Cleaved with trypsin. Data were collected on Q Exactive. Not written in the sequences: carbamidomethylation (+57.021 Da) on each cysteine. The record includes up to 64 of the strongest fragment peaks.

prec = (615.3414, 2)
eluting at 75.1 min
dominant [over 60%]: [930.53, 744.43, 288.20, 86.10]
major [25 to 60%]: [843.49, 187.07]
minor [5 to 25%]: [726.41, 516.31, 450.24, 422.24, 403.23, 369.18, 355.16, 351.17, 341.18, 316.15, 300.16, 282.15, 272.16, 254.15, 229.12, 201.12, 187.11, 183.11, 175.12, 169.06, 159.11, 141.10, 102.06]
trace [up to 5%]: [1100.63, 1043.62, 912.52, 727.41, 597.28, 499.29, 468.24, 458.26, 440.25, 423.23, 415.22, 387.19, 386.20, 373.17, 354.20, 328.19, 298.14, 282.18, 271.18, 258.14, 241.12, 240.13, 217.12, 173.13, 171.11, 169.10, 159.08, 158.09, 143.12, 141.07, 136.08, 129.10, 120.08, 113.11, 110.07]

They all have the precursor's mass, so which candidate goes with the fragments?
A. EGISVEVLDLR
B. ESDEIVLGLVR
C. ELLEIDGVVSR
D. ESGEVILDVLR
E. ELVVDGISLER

A: EGISVEVLDLR. b and y ions matched in the spectrum: 12 for A, 2 for B, 2 for C, 3 for D and 3 for E.

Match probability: 99%
Peaks accounted for: 86.10 L/I immonium, 102.06 a1, 143.12 internal GI-28, 158.09 y1-17, 159.08 a2, 159.11 internal SV-28, 169.06 b2-18, 169.10 internal SV-18, 171.11 internal GI, 173.13 internal IS-28, 175.12 y1, 183.11 internal IS-18, 187.07 b2, 187.11 internal SV, 201.12 internal IS, 229.12 internal VE, 240.13 internal GIS-18, 258.14 internal GIS, 271.18 y2-17, 272.16 a3, 282.15 b3-18, 288.20 y2, 298.14 internal SVE-18, 300.16 b3, 316.15 internal SVE, 328.19 internal VEV, 369.18 b4-18, 386.20 y3-17, 387.19 b4, 403.23 y3, 468.24 b5-18, 499.29 y4-17, 516.31 y4, 597.28 b6-18, 726.41 y6-18, 744.43 y6, 843.49 y7, 912.52 y8-18, 930.53 y8, 1043.62 y9, 1100.63 y10